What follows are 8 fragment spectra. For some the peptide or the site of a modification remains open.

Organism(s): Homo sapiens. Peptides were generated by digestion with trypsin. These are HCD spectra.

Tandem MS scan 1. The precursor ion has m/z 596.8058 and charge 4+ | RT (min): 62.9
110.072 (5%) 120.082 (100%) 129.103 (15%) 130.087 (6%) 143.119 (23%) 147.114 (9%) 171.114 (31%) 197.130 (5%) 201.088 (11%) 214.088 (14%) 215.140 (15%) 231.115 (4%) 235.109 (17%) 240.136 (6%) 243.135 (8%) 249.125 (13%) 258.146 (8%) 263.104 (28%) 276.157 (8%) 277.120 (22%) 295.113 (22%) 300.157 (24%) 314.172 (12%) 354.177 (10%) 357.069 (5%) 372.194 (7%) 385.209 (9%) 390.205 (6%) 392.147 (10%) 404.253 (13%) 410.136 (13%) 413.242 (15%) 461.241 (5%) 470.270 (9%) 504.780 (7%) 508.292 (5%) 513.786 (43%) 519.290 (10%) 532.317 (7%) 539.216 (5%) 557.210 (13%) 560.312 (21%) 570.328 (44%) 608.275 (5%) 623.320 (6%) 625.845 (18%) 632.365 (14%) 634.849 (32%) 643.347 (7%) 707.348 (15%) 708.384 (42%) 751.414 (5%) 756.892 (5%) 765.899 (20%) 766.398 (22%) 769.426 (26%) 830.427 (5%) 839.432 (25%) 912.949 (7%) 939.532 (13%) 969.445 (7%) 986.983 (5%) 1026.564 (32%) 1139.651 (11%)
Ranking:
1. VAELFM[Oxidation]FDFEISGIHLDKEK (0.99)
Ion assignments: 110.072 immonium H, 120.082 immonium F, 129.103 y1-H2O, 130.087 y1-NH3, 143.119 a2, 147.114 y1, 171.114 b2, 201.088 internal-AE, 215.140 internal-EL-CO, 235.109 internal-FD-CO, 243.135 internal-EL, 249.125 internal-FE-CO, 258.146 y2-H2O, 263.104 internal-FD, 276.157 y2, 277.120 internal-FE, 295.113 internal-FM[Oxidation], 300.157 b3, 314.172 internal-AEL, 372.194 internal-ELF-H2O, 390.205 internal-ELF, 392.147 internal-DFE, 404.253 y3, 413.242 b4, 461.241 internal-AELF, 470.270 y8++, 504.780 y9-H2O++, 513.786 y9++, 532.317 a5, 539.216 internal-FDFE, 557.210 internal-FM[Oxidation]FD, 560.312 b5, 570.328 y10++, 625.845 y11-H2O++, 632.365 y5, 634.849 y11++, 643.347 b6-CH4SO, 707.348 b6, 708.384 y12++, 751.414 y6-H2O, 756.892 y13-H2O++, 765.899 y13++, 766.398 y13++ iso1, 769.426 y6, 830.427 y14-H2O++, 839.432 y14++, 912.949 y15++, 939.532 y8, 969.445 b8, 1026.564 y9, 1139.651 y10

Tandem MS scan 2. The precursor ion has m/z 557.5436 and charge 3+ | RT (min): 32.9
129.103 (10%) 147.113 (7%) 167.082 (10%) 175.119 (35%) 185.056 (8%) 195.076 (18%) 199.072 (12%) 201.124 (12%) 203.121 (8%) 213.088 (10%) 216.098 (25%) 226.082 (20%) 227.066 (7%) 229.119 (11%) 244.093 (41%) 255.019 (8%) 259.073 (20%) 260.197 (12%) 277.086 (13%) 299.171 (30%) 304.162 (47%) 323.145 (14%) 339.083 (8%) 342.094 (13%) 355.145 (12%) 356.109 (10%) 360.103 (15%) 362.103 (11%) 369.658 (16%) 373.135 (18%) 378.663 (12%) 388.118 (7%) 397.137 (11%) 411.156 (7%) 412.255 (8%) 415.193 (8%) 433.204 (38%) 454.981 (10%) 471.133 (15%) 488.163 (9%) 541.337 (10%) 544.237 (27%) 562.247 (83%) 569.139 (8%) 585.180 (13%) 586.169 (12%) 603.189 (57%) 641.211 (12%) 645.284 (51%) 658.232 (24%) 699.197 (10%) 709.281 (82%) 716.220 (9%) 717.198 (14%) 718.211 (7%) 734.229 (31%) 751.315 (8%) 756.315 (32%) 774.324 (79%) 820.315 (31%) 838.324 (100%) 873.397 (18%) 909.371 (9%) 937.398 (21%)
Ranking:
1. NEEDDMVEM[Oxidation]EEER (0.99)
Ion assignments: 175.119 y1, 201.124 internal-VE-CO, 216.098 a2, 226.082 b2-H2O, 227.066 b2-NH3, 229.119 internal-VE, 244.093 b2, 259.073 internal-EM[Oxidation]-H2O, 277.086 internal-EM[Oxidation], 304.162 y2, 323.145 y5-CH4SO++, 342.094 internal-EDD-H2O, 355.145 y5++, 356.109 b3-NH3, 360.103 internal-EDD, 362.103 internal-DDM, 373.135 b3, 411.156 y6-NH3++, 415.193 y3-H2O, 433.204 y3, 471.133 b4-NH3, 488.163 b4, 544.237 y4-H2O, 562.247 y4, 585.180 b5-H2O, 586.169 b5-NH3, 603.189 b5, 645.284 y5-CH4SO, 709.281 y5, 716.220 b6-H2O, 717.198 b6-NH3, 734.229 b6, 774.324 y6-CH4SO, 820.315 y6-H2O, 838.324 y6, 873.397 y7-CH4SO, 937.398 y7

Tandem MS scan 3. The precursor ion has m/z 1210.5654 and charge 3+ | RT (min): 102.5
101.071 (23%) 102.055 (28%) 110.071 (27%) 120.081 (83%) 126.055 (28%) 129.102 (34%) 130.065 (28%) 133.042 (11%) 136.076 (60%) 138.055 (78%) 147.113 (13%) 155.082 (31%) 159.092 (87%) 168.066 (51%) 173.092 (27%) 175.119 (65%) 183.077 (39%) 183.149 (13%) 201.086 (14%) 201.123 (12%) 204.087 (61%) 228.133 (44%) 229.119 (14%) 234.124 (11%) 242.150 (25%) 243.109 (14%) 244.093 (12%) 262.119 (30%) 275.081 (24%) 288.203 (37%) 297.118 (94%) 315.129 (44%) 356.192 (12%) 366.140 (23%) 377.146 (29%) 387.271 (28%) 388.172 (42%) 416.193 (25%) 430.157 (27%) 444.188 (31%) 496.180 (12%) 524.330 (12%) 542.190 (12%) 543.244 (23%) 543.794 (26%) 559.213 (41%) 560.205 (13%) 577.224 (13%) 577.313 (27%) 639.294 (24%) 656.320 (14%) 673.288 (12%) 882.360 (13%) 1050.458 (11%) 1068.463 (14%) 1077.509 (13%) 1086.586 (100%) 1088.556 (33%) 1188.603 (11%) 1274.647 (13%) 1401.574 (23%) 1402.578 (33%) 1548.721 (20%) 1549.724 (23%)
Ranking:
1. EANFDINQLYDC[Carbamidomethyl]NWVVVNC[Carbamidomethyl]STPGNFFHVLR with an M+1 precursor (0.65)
2. EANFDINQLYDC[Carbamidomethyl]NWVVVN[Deamidated]C[Carbamidomethyl]STPGNFFHVLR (0.10)
3. EANFDIN[Deamidated]QLYDC[Carbamidomethyl]NWVVVNC[Carbamidomethyl]STPGNFFHVLR (0.05)
4. EANFDINQLYDC[Carbamidomethyl]N[Deamidated]WVVVNC[Carbamidomethyl]STPGNFFHVLR (0.05)
Ion assignments for the leading candidate: 101.071 immonium Q, 102.055 a1, 110.071 immonium H, 120.081 immonium F, 133.042 immonium C(cam), 136.076 immonium Y, 155.082 internal-PG, 159.092 immonium W, 173.092 a2, 175.119 y1, 183.077 b2-H2O, 201.086 b2, 201.123 internal-DI-CO, 228.133 internal-IN, 229.119 internal-DI, 234.124 internal-NF-CO, 242.150 internal-QL, 243.109 internal-NQ, 262.119 internal-NF, 275.081 internal-C[Carbamidomethyl]N, 288.203 y2, 297.118 b3-H2O, 315.129 b3, 356.192 internal-INQ, 377.146 internal-NFD, 387.271 y3, 416.193 internal-PGNF, 444.188 b4-H2O, 524.330 y4, 543.794 y9++, 559.213 b5-H2O, 560.205 b5-NH3, 577.224 b5, 673.288 b6-NH3, 1086.586 y9, 1274.647 y11, 1548.721 y13, 1549.724 y13 iso1

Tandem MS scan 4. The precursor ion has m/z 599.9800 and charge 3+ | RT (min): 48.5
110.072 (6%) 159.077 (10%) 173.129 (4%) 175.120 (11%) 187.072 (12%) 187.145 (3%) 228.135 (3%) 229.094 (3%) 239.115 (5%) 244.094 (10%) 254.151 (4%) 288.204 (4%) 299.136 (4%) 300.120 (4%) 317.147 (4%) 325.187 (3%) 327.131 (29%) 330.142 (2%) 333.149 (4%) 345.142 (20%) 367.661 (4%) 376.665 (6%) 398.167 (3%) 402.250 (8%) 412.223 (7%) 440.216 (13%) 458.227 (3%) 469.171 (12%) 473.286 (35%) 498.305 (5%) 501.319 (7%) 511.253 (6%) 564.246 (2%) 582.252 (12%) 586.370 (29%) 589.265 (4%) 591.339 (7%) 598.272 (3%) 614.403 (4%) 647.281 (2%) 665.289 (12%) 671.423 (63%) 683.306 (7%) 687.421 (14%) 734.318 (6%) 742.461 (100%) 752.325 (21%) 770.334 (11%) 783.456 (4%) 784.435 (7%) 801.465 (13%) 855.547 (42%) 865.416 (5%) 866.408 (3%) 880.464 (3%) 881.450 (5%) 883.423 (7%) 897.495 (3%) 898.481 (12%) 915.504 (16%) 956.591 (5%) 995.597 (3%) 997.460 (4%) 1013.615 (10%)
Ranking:
1. HTDDLTSLNNTLANIR (0.99)
Ion assignments: 110.072 immonium H, 175.120 y1, 239.115 b2, 288.204 y2, 330.142 internal-NNT, 333.149 b6-H2O++, 376.665 b7-H2O++, 402.250 y3, 469.171 b4, 473.286 y4, 564.246 b5-H2O, 582.252 b5, 586.370 y5, 598.272 b11-NH3++, 665.289 b6-H2O, 683.306 b6, 687.421 y6, 752.325 b7-H2O, 770.334 b7, 783.456 y7-H2O, 784.435 y7-NH3, 801.465 y7, 865.416 b8-H2O, 883.423 b8, 897.495 y8-H2O, 898.481 y8-NH3, 915.504 y8, 997.460 b9

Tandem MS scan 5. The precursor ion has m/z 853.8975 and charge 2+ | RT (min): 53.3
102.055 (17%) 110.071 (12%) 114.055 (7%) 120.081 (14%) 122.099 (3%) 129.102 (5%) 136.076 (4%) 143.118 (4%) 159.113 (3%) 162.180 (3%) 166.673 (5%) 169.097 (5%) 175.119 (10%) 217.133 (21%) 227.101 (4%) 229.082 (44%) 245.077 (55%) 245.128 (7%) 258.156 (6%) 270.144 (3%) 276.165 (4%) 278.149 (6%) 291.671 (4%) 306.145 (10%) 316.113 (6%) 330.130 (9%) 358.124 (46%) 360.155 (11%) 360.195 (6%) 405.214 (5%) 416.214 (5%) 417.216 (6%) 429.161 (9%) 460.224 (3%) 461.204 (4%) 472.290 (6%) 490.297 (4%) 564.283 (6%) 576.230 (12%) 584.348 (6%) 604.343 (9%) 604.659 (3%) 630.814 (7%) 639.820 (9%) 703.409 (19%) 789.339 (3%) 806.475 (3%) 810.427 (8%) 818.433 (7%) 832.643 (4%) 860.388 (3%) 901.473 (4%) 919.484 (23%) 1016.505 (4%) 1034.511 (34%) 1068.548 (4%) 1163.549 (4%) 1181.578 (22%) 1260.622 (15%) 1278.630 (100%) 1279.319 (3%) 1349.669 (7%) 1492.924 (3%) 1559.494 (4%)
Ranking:
1. [Carbamyl]-ADQAPFDTDVNTLTR (0.99)
Ion assignments: 120.081 immonium F, 169.097 internal-AP, 175.119 y1, 217.133 internal-PF-CO, 245.128 internal-PF, 258.156 y2-H2O, 276.165 y2, 360.155 internal-PFD, 461.204 internal-PFDT, 472.290 y4-H2O, 490.297 y4, 576.230 internal-PFDTD, 604.343 y5, 630.814 y11-H2O++, 639.820 y11++, 703.409 y6, 818.433 y7, 901.473 y8-H2O, 919.484 y8, 1016.505 y9-H2O, 1034.511 y9, 1181.578 y10, 1260.622 y11-H2O, 1278.630 y11, 1349.669 y12

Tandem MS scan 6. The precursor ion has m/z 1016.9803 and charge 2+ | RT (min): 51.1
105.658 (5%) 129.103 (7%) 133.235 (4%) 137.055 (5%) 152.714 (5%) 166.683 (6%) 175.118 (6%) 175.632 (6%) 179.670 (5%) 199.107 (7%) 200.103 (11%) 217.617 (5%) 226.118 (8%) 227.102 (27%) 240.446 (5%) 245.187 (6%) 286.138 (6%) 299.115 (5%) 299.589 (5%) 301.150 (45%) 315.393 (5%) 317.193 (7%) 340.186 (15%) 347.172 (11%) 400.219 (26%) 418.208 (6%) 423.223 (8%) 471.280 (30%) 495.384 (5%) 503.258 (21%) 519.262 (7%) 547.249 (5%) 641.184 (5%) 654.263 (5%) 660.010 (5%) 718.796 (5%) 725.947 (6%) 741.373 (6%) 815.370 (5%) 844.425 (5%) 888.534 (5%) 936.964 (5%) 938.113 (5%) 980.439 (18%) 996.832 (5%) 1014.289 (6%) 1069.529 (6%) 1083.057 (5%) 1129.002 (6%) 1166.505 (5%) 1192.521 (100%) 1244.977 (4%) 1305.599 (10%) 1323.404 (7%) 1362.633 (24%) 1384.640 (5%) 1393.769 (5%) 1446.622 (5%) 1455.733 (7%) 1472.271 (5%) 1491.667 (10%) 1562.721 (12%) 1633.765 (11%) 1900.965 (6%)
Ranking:
1. [Carbamyl]-SLGVAAEGLPDQYADGEAAR (0.99)
Ion assignments: 175.118 y1, 226.118 b2-H2O, 301.150 b3, 317.193 y3, 400.219 b4, 503.258 y5, 980.439 y9, 1192.521 y11, 1305.599 y12, 1362.633 y13, 1491.667 y14, 1562.721 y15, 1633.765 y16

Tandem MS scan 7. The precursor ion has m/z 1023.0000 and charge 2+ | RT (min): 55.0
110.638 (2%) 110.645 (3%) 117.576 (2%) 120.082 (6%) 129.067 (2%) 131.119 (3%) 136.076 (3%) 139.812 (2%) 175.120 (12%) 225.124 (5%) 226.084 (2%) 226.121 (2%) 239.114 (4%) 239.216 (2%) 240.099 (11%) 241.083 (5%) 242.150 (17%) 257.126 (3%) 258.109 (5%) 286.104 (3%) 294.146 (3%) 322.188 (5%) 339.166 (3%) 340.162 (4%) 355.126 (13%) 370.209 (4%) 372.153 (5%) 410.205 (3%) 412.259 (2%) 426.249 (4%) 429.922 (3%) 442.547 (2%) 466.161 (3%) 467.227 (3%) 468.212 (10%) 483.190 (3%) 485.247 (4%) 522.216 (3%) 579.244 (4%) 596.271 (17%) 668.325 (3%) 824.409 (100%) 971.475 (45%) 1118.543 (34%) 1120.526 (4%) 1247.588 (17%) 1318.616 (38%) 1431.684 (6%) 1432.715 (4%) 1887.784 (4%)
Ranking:
1. LQQENLAEFFPQNYFR with an M+1 precursor (0.75)
2. LQQEN[Deamidated]LAEFFPQNYFR (0.10)
Ion assignments for the leading candidate: 120.082 immonium F, 136.076 immonium Y, 175.120 y1, 225.124 b2-NH3, 226.121 internal-PQ, 240.099 internal-QE-H2O, 242.150 b2, 257.126 internal-QQ, 258.109 internal-QE, 322.188 y2, 340.162 internal-PQN, 370.209 b3, 372.153 internal-QEN, 485.247 y3, 596.271 b5-NH3, 824.409 y6, 971.475 y7, 1118.543 y8, 1247.588 y9, 1318.616 y10

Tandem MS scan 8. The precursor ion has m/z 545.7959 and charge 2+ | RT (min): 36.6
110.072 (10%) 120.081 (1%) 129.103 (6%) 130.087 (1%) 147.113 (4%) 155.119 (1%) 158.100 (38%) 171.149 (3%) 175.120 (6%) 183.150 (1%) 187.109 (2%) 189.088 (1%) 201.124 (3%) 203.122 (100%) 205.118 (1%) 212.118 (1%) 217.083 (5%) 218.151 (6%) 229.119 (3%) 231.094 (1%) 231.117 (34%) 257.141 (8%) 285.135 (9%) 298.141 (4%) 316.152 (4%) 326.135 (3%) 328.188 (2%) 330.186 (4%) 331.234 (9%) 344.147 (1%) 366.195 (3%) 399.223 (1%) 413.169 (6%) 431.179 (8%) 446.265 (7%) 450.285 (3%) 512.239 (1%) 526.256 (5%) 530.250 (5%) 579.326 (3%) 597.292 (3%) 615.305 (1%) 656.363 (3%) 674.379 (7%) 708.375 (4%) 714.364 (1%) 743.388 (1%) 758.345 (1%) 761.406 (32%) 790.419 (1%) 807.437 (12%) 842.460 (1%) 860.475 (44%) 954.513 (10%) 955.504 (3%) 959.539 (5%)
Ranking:
1. MVVSEVDIAK (0.99)
Ion assignments: 129.103 y1-H2O, 130.087 y1-NH3, 147.113 y1, 187.109 internal-VS, 189.088 internal-SE-CO, 201.124 y2-NH3, 203.122 a2, 217.083 internal-SE, 218.151 y2, 229.119 internal-EV, 231.117 b2, 298.141 internal-VSE-H2O, 316.152 internal-VSE, 326.135 internal-EVD-H2O, 328.188 internal-VDI, 330.186 b3, 331.234 y3, 344.147 internal-EVD, 399.223 internal-VDIA, 431.179 internal-SEVD, 446.265 y4, 656.363 y6-H2O, 674.379 y6, 761.406 y7, 842.460 y8-H2O, 860.475 y8, 959.539 y9